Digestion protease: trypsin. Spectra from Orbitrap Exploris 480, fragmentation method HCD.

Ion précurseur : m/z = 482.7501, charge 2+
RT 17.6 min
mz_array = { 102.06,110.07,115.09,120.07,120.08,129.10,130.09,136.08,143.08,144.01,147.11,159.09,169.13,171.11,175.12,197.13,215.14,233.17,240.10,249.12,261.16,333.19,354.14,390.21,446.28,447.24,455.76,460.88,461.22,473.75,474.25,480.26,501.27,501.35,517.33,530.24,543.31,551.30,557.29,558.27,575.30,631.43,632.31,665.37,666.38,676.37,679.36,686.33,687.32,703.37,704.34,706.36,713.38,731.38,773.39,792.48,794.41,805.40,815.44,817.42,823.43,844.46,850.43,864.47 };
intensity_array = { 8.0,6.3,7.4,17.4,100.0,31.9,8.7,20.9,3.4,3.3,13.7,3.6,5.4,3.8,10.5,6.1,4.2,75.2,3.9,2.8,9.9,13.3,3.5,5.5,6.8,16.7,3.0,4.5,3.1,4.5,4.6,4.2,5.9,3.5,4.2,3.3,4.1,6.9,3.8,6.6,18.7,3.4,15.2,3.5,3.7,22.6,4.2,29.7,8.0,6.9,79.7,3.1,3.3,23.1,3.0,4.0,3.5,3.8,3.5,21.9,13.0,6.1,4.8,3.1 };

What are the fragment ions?
147.11	y1
333.19	y2
390.21	y3
447.24	y4
575.30	y5
704.34	y6
817.42	y7
261.16	b2
632.31	b6
129.10	y1-H2O
130.09	y1-NH3
558.27	y5-NH3
686.33	y6-H2O
687.32	y6-NH3
233.17	a2
473.75	parent-H2O²⁺
102.06	imm E
120.08	imm F
159.09	imm W
474.25	parent-H2O²⁺ isotope

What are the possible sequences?
FIEQGGWK
Confidence in the match: 99%

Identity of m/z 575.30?
The peak at m/z 575.30 comes from y5, that is, the last 5 residues (QGGWK), charge 1+.

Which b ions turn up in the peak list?
b2 and b6.